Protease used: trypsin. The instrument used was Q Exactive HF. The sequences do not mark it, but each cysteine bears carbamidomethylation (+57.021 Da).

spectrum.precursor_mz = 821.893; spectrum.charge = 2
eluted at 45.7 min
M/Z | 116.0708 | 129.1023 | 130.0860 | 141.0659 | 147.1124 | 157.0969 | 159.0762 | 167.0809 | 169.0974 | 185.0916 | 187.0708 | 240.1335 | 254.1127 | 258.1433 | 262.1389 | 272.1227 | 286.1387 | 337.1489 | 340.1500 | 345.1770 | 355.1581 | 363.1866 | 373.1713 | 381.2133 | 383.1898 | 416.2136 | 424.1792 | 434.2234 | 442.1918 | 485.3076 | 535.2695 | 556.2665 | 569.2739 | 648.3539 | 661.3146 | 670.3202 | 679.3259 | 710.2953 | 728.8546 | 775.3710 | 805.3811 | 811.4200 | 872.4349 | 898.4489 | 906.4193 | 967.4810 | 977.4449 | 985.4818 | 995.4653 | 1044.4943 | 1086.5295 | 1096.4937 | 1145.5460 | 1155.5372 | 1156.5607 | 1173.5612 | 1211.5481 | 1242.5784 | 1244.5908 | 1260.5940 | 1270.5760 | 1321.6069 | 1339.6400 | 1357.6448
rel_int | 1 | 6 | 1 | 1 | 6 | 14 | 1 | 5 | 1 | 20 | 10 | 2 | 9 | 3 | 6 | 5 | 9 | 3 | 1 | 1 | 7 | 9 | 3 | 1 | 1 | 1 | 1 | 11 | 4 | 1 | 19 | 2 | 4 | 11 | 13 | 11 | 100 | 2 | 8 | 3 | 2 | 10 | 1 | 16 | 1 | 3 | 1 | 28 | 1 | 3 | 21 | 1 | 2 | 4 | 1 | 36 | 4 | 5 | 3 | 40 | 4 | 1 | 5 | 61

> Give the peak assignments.
147.1124 is y1 +K, 262.1389 is y2 +D, 363.1866 is y3 +T, 434.2234 is y4 +A, 535.2695 is y5 +T, 648.3539 is y6 +L, 811.4200 is y7 +Y, 898.4489 is y8 +S, 985.4818 is y9 +S, 1086.5295 is y10 +T, 1173.5612 is y11 +S, 1260.5940 is y12 +S, 1357.6448 is y13 +P, 679.3259 is y13^2, 728.8546 is y14^2 +V, 187.0708 is b2 +AD, 286.1387 is b3 +V, 383.1898 is b4 +P, 129.1023 is y1-H2O, 130.0860 is y1-NH3, 345.1770 is y3-H2O, 416.2136 is y4-H2O, 1242.5784 is y12-H2O, 1339.6400 is y13-H2O, 670.3202 is y13-H2O^2, 159.0762 is a2, 258.1433 is a3, 157.0969 is PS-CO internal, 167.0809 is PS-H2O internal, 185.0916 is PS internal, 254.1127 is PSS-H2O internal, 272.1227 is PSS internal, 373.1713 is PSST internal

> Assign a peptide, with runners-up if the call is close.
ADVPSSTSSYLTATDK
Probability: 99%